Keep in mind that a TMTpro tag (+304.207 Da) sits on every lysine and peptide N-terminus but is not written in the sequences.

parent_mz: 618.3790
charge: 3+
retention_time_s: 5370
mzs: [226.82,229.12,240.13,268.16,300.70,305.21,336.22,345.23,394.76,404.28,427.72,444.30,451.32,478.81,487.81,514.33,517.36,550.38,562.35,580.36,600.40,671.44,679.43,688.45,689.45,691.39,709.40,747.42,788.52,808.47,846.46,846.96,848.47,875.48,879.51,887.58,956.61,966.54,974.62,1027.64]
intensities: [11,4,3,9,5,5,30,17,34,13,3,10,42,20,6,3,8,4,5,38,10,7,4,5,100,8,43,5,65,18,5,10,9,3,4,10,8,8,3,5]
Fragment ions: 229.12: internal-VE; 305.21: tag ion; 404.28: b1; 451.32: y1; 517.36: b2; 562.35: y2-18; 580.36: y2; 600.40: b3-18; 671.44: b4-18; 689.45: b4; 691.39: y3-18; 709.40: y3; 788.52: b5; 808.47: y4; 879.51: y5; 887.58: b6; 956.61: b7-18; 966.54: y6; 974.62: b7; 1027.64: b8-18
ID: VLTAVVSAVEEK 0.99
Formula: C71[13C]14H147N15[15N]4O25 | Theoretical neutral mass: 1852.1167 Da | Error: -0.8 ppm | Intensity explained: 68% | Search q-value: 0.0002 | Protein: Protein BatD (batD, Q6MJI6) | Protein's organism: Bdellovibrio bacteriovorus | Measured neutral mass: 1852.115 Da | Residues whose order the peaks leave open: T3-A4

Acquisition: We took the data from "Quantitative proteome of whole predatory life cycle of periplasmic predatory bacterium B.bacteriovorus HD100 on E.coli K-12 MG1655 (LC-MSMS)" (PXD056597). Sample origin: Bdellovibrio bacteriovorus HD100. Recorded for this sample: strain: HD100 and K-12 MG1655; material: cell pellet; genotype: wild type; medium: Ca/HEPES buffer. Enzyme used for proteolysis: trypsin. What were the spectra measured on? Orbitrap Fusion Lumos.